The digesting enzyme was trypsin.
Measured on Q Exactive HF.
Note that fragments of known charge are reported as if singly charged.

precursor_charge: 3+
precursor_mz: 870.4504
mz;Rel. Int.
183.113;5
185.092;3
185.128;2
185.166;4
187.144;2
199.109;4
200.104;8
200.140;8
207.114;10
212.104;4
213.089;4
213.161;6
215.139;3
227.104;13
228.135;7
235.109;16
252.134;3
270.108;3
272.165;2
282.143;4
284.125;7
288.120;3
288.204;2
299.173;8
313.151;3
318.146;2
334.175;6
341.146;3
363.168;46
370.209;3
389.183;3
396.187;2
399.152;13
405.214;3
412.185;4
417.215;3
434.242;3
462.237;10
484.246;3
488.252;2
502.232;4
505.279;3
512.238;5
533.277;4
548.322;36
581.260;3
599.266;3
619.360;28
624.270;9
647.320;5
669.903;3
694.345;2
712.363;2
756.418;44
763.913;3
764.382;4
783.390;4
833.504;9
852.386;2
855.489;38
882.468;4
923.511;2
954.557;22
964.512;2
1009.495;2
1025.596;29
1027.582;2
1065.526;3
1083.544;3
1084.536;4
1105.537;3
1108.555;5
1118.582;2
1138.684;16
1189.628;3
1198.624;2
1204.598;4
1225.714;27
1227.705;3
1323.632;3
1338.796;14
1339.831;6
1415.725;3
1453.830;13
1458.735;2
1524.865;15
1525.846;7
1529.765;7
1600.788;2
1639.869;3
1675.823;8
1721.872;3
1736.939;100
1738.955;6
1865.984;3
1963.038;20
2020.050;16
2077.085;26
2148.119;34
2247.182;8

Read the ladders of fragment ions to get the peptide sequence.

Precursor record: m/z 870.4504 | charge 3+ | neutral mass 2608.329 Da.

Here is the y series, read from the C-terminus and starting from water plus a proton (19.018):
y2 288.204: +269.186 = maybe L/I + R; order not shown
y4 548.322: +260.118 = maybe L/I + M(+15.99), or P + Y; order not shown
y5 619.360: +71.038 = A
y6 756.418: +137.058 = H
y7 855.489: +99.071 = V
y8 954.557: +99.068 = V
y9 1025.596: +71.039 = A
y10 1138.684: +113.088 = L/I
y11 1225.714: +87.030 = S
y12 1338.796: +113.082 = L/I
y13 1453.830: +115.034 = D
y14 1524.865: +71.035 = A
y16 1736.939: +212.074 = maybe D + P; order not shown
y17 1865.984: +129.045 = E
y18 1963.038: +97.054 = P
y19 2020.050: +57.012 = G
y20 2077.085: +57.035 = G
y21 2148.119: +71.034 = A
y22 2247.182: +99.063 = V
Step from the final y ion to the whole peptide (MH+): 362.15 = unidentified residues

b ladder as read from the N-terminus, with a proton (1.007) as the base:
b2 235.109: +234.102 = maybe A + Y, or F + S, or H + P; order not shown
b3 363.168: +128.059 = Q
b4 462.237: +99.069 = V
b5 533.277: +71.040 = A
b? 647.320: +114.043 = tentatively N, or G + G

Reading, N- to C-terminus: <234.102>QVAGGPE<212.074>ADLSLAVVHA<260.118><269.186> (unresolved stretches are given as masses). L stands for leucine or isoleucine, which have the same mass.

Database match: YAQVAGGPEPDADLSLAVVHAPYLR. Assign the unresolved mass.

234.102 = YA (calculated 234.100)
212.074 = PD (calculated 212.080)
260.118 = PY (calculated 260.116)
269.186 = LR (calculated 269.185)
Whole peptide: calculated 2608.329 Da, measured 2608.329.

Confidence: 99%
Peaks accounted for: 185.09 is internal-PD-CO; 185.13 is internal-LA; 199.11 is internal-PE-CO; 200.10 is internal-AQ; 200.14 is internal-QV-CO; 207.11 is a2; 212.10 is internal-GGP; 213.09 is internal-PD; 227.10 is internal-PE; 228.14 is internal-QV; 235.11 is b2; 284.13 is internal-GPE; 288.20 is y2; 299.17 is internal-AQV; 341.15 is internal-GGPE; 363.17 is b3; 370.21 is internal-AQVA; 399.15 is internal-PDAD; 434.24 is y3-NH3; 462.24 is b4; 505.28 is a5; 512.24 is internal-PDADL; 533.28 is b5; 548.32 is y4; 599.27 is internal-PDADLS; 619.36 is y5; 647.32 is b7; 669.90 is y12^2+; 756.42 is y6; 855.49 is y7; 954.56 is y8; 1025.60 is y9; 1138.68 is y10; 1225.71 is y11; 1338.80 is y12; 1453.83 is y13; 1524.87 is y14; 1736.94 is y16; 1865.98 is y17; 1963.04 is y18; 2020.05 is y19; 2077.09 is y20; 2148.12 is y21; 2247.18 is y22